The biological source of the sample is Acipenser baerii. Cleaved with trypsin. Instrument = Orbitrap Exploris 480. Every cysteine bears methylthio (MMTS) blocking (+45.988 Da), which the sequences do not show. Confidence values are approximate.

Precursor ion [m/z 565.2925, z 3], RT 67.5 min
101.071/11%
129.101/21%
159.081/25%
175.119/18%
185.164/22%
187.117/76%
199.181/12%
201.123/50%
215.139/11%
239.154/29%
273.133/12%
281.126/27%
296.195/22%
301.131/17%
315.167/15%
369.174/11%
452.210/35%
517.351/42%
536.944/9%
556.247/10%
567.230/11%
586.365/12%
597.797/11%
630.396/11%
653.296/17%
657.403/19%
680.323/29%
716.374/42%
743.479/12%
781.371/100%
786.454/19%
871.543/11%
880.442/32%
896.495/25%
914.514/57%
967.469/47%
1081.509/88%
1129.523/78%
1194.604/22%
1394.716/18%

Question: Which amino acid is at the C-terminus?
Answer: K = lysine.

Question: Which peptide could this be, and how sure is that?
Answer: {"ADLSLLNSVTLDCRK": "near certain"}

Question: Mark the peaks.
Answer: 452.21 = y3, 567.23 = y4, 680.32 = y5, 781.37 = y6, 880.44 = y7, 967.47 = y8, 1081.51 = y9, 1194.60 = y10, 597.80 = y10^2, 1394.72 = y12, 129.10 = y1-H2O, 369.17 = b4-H2O, 315.17 = internal LNS